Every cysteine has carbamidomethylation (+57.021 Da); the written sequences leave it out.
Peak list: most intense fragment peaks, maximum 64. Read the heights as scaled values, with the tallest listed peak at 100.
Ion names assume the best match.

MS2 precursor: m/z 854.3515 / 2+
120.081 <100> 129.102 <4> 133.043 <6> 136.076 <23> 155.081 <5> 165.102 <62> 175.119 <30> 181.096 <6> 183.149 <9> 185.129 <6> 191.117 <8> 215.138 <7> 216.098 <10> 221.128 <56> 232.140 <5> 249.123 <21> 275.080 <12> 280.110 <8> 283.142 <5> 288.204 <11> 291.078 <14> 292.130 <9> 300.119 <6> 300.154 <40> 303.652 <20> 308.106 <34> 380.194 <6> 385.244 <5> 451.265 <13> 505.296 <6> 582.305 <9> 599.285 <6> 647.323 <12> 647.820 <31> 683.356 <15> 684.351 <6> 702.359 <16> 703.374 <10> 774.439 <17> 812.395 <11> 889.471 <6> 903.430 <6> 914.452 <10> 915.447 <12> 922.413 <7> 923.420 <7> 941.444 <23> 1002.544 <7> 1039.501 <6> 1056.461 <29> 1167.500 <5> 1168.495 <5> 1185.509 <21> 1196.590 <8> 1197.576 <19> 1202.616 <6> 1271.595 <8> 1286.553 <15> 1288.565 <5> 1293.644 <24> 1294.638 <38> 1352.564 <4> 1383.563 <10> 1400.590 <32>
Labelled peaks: 120.081 immonium F, 308.106 b2, 1400.590 y11, 175.119 y1, 1056.461 y8, 136.076 immonium Y, 941.444 y7, 1185.509 y9, 683.356 y5, 1286.553 y10, 451.265 y3, 275.080 CN internal, 812.395 y6, 288.204 y2, 1383.563 y11-NH3, 216.098 NT internal, 582.305 y4, 280.110 a2, 923.420 y7-H2O, 133.043 immonium C(cam), 1168.495 y9-NH3, 1167.500 y9-H2O
Possible sequences:
  FCNTEDEETMYLR - 99%
Modified residues: only the fixed ones
Monoisotopic mass: 1706.6916 Da
Error: -1.9 ppm
From protein: STING ER exit protein (STEEP1, Q9H5V9)
Protein positions: 68-80
Taxon: Homo sapiens
Order not fixed by the main ion series: F1-C2

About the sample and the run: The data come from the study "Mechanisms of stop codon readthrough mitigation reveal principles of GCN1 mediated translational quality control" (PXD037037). Species listed for the study: Caenorhabditis elegans and Homo sapiens. Proteins were proteolysed with trypsin. Data were collected with HCD fragmentation on Q Exactive HF.